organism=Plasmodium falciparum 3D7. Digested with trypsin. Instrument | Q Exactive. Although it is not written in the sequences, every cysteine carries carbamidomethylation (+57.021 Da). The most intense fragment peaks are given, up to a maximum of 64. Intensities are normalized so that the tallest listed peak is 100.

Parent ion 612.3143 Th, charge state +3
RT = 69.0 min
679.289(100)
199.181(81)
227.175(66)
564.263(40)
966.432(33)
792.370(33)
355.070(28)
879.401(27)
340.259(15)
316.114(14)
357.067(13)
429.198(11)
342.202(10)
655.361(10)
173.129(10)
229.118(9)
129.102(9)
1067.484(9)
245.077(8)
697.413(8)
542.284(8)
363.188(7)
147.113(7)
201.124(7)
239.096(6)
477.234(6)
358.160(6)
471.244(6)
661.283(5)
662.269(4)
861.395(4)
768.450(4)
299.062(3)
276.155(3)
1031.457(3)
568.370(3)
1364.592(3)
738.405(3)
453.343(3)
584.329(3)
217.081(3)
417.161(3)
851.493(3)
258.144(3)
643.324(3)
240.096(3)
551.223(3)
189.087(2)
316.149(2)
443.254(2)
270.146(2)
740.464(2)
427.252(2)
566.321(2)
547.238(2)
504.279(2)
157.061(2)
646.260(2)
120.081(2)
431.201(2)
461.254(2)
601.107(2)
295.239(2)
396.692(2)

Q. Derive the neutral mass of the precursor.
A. That works out to 1833.921 Da: (m/z − 1.00728) × 3.

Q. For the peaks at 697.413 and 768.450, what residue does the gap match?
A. Spacing 71.037 -> alanine (A), residue mass 71.037.

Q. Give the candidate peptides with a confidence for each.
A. ILLLDEATSSLDSNSEK
How sure: 99%
Next best: nothing close

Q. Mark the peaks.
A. 679.289 (y6) | 199.181 (a2) | 227.175 (b2) | 564.263 (y5) | 966.432 (y9) | 792.370 (y7) | 879.401 (y8) | 340.259 (b3) | 316.114 (internal DEA) | 429.198 (internal LDEA) | 342.202 (internal LLD) | 173.129 (internal SL-CO) | 229.118 (internal LD) | 129.102 (y1-H2O) | 1067.484 (y10) | 245.077 (internal DE) | 697.413 (b6) | 363.188 (y3) | 147.113 (y1) | 201.124 (internal SL) | 477.234 (y4) | 358.160 (internal LDE) | 471.244 (internal LLDE) | 661.283 (y6-H2O) | 662.269 (y6-NH3) | 861.395 (y8-H2O) | 768.450 (b7) | 276.155 (y2) | 568.370 (b5) | 1364.592 (y13-H2O) | 453.343 (b4) | 217.081 (internal SE) | 417.161 (internal DEAT) | 851.493 (b8-H2O) | 258.144 (y2-H2O) | 189.087 (internal TS) | 316.149 (internal SLD) | 547.238 (y5-NH3) | 431.201 (y8-H2O 2+) | 396.692 (y7 2+)

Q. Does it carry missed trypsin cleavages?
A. None were missed.

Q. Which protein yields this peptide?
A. Multidrug resistance protein 1 (PF3D7_0523000, Q7K6A5), residues 1332 to 1348.